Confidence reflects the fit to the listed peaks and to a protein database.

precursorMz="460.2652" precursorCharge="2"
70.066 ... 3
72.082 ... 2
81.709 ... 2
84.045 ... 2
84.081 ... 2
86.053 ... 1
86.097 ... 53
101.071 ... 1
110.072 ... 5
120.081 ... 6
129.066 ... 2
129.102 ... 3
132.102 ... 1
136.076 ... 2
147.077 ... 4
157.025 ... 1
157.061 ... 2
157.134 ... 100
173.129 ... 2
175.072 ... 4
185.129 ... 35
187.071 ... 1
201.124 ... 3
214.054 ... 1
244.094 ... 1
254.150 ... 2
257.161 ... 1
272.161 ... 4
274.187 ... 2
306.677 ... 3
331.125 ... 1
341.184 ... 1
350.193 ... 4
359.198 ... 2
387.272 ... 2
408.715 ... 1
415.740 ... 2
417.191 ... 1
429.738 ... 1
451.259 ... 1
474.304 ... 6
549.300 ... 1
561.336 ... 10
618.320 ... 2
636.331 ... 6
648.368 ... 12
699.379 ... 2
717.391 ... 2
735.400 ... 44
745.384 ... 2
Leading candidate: ALSSSSIRV
Probability: 99%
Lower-ranked matches: none found
Formula: C38H70N12O14
Monoisotopic mass: 918.5134 Da
Precursor error: +2.6 ppm
Matched intensity: 83%
Bonds covered: 6 of 8
Taxon: Homo sapiens
Matched peaks:
mz,ion
72.08,imm V
86.10,imm L/I
147.08,int SS-CO
157.06,int SS-H2O
157.13,a2
173.13,int LS-CO
175.07,int SS
185.13,b2
201.12,int LS
254.15,b3-H2O
257.16,y2-NH3
272.16,b3
274.19,y2
341.18,b4-H2O
387.27,y3
415.74,y8-H2O^2+
451.26,precursor-H2O^2+
474.30,y4
561.34,y5
648.37,y6
717.39,y7-H2O
735.40,y7

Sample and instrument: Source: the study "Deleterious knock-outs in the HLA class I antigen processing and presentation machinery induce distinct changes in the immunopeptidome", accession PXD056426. The sample comes from Homo sapiens. Conditions of this sample: strain: HAP1; material: cultured cells; extract: HLA class I immunopeptides (W6/32 immunoprecipitation). A protease was not used on the sample before the peptides were measured. For these measurements the instrument was Q Exactive HF and fragmentation was done by HCD.